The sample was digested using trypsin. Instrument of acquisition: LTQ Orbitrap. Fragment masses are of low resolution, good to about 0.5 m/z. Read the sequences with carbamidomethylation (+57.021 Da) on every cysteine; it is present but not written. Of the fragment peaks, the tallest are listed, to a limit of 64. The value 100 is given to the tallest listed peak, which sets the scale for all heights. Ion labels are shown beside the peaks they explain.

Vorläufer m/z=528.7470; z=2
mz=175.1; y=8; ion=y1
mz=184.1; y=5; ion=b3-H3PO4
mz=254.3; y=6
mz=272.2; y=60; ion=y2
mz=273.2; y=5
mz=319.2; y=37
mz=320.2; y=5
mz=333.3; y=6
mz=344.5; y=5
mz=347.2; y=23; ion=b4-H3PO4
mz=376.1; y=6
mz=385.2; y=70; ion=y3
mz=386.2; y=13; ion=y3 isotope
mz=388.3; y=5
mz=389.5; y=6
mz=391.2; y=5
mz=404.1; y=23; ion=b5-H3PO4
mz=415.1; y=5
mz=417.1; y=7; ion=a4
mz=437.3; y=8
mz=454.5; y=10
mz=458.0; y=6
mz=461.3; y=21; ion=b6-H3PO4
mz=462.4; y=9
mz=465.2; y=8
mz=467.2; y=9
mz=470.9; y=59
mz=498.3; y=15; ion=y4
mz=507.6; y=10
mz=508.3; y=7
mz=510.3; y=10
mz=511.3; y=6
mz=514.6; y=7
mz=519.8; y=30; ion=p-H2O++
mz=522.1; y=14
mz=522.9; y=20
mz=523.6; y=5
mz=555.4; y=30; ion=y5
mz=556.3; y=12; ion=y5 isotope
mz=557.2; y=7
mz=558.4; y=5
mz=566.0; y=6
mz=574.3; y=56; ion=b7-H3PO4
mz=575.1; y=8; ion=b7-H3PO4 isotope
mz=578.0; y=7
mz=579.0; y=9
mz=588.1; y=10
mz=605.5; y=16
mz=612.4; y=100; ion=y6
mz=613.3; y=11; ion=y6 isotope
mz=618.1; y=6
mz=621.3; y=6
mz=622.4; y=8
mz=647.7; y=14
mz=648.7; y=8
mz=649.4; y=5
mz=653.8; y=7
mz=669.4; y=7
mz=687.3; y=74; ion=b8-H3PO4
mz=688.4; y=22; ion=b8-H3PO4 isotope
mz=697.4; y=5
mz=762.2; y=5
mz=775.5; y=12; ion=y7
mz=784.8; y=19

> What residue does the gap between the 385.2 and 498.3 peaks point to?
The gap comes to 113.1. The residue that fits is leucine or isoleucine (L/I), residue mass 113.1.

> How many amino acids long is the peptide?
Number of residues: 10.

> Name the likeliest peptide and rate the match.
GS(+79.97)GYGGLLPR
Estimated probability: 0.99

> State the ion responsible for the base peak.
mz=612.4; ion=y6; description=the last 6 residues (GGLLPR), charge 1+